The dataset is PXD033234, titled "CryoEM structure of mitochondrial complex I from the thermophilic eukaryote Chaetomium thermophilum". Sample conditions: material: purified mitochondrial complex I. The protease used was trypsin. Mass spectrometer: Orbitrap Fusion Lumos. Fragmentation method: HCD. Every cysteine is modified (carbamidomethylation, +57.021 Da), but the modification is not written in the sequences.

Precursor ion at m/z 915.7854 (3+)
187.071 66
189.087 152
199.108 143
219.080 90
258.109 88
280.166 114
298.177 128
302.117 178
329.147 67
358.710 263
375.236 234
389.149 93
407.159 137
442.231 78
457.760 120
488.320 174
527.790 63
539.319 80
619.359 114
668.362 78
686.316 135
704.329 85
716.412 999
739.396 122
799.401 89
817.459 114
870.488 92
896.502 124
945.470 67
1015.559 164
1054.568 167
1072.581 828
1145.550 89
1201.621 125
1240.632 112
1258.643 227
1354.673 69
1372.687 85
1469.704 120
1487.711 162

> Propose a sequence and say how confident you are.
TSMSPSLLQEAIDNGEGTPTPMLSIR - 0.99

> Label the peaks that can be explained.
[(187.071, "int. GE"), (189.087, "b2+"), (199.108, "int. TP"), (219.080, "int. SM"), (258.109, "int. QE"), (280.166, "int. PSL-H2O"), (298.177, "int. PSL"), (302.117, "b3-H2O+"), (329.147, "int. QEA"), (358.710, "y6++"), (375.236, "y3+"), (389.149, "b4-H2O+"), (407.159, "b4+"), (442.231, "int. LQEA"), (457.760, "y8++"), (488.320, "y4+"), (527.790, "y10-H2O++"), (539.319, "int. PSLLQ"), (619.359, "y5+"), (668.362, "int. PSLLQE"), (686.316, "b7-H2O+"), (704.329, "b7+"), (716.412, "y6+"), (799.401, "b8-H2O+"), (817.459, "y7+"), (896.502, "y8-H2O+"), (945.470, "b9+"), (1015.559, "y9+"), (1054.568, "y10-H2O+"), (1072.581, "y10+"), (1145.550, "b11+"), (1201.621, "y11+"), (1240.632, "b12-H2O+"), (1258.643, "b12+"), (1354.673, "y13-H2O+"), (1372.687, "y13+"), (1469.704, "b14-H2O+"), (1487.711, "b14+")]

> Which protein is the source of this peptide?
Fatty acid synthase subunit beta (CTHT_0037750, G0S867, Chaetomium thermophilum), residues 329 to 354.

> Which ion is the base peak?
That's y6+ at m/z 716.412, in other words the last 6 residues (PMLSIR), charge 1+.